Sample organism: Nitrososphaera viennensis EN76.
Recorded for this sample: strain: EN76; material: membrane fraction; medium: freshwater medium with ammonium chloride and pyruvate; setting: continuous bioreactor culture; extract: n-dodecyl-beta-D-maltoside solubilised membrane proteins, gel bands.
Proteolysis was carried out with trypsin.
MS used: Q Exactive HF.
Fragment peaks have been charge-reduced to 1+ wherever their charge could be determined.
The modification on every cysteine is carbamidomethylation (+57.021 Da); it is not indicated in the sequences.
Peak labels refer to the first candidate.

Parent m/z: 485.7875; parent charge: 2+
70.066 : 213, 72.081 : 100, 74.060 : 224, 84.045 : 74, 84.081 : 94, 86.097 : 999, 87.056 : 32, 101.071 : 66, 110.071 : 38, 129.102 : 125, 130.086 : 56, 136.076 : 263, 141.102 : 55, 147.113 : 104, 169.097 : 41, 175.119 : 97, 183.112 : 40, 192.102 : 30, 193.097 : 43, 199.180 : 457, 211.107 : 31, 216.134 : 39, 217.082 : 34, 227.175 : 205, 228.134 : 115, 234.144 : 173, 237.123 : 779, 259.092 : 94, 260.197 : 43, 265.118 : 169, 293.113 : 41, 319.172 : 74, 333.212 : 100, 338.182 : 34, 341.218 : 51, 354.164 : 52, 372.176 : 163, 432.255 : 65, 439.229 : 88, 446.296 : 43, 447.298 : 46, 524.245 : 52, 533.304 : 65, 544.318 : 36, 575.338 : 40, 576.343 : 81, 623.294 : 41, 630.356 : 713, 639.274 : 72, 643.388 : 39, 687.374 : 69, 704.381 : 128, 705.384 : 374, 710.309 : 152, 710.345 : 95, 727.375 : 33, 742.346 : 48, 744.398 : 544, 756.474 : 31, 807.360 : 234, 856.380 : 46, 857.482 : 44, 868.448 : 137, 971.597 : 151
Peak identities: 175.12: y1, 319.17: y3, 432.26: y4, 533.30: y5, 630.36: y6, 744.40: y7, 857.48: y8, 227.18: b2, 341.22: b3, 727.38: y7-NH3, 199.18: a2, 228.13: internal IN, 70.07: immonium P, 74.06: immonium T, 86.10: immonium L/I, 87.06: immonium N
Call: IINPTISGR, probability 0.99
PTMs: none
Elemental formula: C42H75N13O13
Taxon: Nitrososphaera viennensis
Measured neutral mass: 969.560 Da
Residues the ladder does not order: S7-G8